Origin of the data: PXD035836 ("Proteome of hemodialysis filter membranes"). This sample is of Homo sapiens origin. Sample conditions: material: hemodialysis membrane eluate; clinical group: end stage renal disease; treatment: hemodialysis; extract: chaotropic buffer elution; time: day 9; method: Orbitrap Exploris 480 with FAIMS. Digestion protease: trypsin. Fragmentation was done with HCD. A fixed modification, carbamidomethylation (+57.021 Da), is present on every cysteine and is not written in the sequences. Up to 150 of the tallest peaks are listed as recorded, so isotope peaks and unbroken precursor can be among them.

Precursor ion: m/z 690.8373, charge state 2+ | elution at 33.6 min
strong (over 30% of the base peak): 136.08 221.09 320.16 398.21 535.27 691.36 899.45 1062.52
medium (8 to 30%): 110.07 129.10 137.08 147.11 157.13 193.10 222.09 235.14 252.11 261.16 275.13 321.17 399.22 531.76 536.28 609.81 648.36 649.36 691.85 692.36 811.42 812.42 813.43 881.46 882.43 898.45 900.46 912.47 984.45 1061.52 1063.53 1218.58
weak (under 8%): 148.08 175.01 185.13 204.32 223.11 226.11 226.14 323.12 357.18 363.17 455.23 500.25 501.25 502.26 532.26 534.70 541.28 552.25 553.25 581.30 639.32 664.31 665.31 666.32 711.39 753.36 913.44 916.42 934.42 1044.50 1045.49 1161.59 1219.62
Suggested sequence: YGVYSYIHHNK (prob. 99%)
PTMs: none
Molecular formula: C65H89N17O17
Precursor error: -1.6 ppm
Backbone bonds with an ion: 9 of 10
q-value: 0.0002
Protein: Mannan-binding lectin serine protease 1 (MASP1, P48740)
What each peak is:
imm. H	110.07
y1-H2O	129.10
imm. Y	136.08
imm. Y isotope	137.08
y1	147.11
a2	193.10
b2	221.09
b2 isotope	222.09
int HN	252.11
y2	261.16
b3	320.16
b3 isotope	321.17
y3	398.21
y4	535.27
y5	648.36
y6	811.42
y7	898.45
y8	1061.52